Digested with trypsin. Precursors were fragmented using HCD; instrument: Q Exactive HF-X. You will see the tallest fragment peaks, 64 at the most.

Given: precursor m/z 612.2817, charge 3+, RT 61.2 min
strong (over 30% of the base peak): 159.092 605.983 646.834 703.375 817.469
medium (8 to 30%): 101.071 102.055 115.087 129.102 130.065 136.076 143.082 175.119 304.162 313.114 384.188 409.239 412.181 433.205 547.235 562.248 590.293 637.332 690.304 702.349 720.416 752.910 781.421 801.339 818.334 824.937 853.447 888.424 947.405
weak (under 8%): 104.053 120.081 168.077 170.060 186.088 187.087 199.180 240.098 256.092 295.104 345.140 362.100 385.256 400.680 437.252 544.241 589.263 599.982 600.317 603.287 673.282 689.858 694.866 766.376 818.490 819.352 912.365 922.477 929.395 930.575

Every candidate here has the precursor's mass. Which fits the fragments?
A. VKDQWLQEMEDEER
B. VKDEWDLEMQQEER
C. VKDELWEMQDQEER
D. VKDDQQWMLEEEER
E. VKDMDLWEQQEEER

E: VKDMDLWEQQEEER. Matched ions (b and y): 3 for A, 4 for B, 3 for C, 4 for D and 9 for E.

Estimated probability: 99%
Annotated peaks:
immonium W	159.092
y5	690.304
y4	562.248
y1	175.119
b6	702.349
immonium Q	101.071
y7	947.405
y6-17	801.339
y3	433.205
y2	304.162
b7	888.424
immonium E	102.055
y5-17	673.282
b5	589.263
immonium M	104.053
internal DMD	362.100
y4-18	544.241
y6-18^2	400.680
y7-18	929.395